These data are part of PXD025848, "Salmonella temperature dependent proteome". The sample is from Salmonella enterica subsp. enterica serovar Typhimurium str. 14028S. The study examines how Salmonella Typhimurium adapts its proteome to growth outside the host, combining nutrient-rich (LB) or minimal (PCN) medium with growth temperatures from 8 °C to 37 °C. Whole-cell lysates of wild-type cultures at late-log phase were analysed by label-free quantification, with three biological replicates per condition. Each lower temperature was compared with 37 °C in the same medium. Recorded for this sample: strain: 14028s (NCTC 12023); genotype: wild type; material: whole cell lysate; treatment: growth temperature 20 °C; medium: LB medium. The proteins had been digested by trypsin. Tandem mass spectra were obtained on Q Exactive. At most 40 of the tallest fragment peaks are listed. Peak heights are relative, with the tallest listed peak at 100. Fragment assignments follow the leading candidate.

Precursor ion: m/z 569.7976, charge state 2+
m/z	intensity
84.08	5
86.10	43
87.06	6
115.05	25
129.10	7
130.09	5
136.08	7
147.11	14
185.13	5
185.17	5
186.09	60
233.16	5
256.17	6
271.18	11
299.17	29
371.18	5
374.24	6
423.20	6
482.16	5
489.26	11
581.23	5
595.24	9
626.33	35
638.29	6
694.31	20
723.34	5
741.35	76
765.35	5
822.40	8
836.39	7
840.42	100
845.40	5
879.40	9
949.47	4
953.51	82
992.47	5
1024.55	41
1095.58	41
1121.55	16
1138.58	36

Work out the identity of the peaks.
immonium K-NH3 = 84.08, immonium L/I = 86.10, a1 = 87.06, b1 = 115.05, y1-H2O = 129.10, y1-NH3 = 130.09, y1 = 147.11, int. AL = 185.13, b2 = 186.09, a3 = 271.18, b3 = 299.17, y6(2+) = 371.18, y3 = 374.24, int. DHDN = 482.16, y4 = 489.26, y5 = 626.33, y6-H2O = 723.34, y6 = 741.35, b7 = 765.35, y7 = 840.42, b8 = 879.40, y8 = 953.51, y9 = 1024.55, p = 1138.58

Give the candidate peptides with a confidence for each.
[+43.0058]-AALVDHDNIK
ID confidence: very likely

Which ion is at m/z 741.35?
The signal at m/z 741.35 corresponds to y6, namely the last 6 residues (DHDNIK), charge 1+.

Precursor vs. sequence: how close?
m/z (calc) = 569.7962; error = +2.5 ppm.

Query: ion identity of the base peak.
Ion: y7. m/z: 840.42. Corresponds to the last 7 residues (VDHDNIK), charge 1+.

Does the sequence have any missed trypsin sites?
The peptide contains none.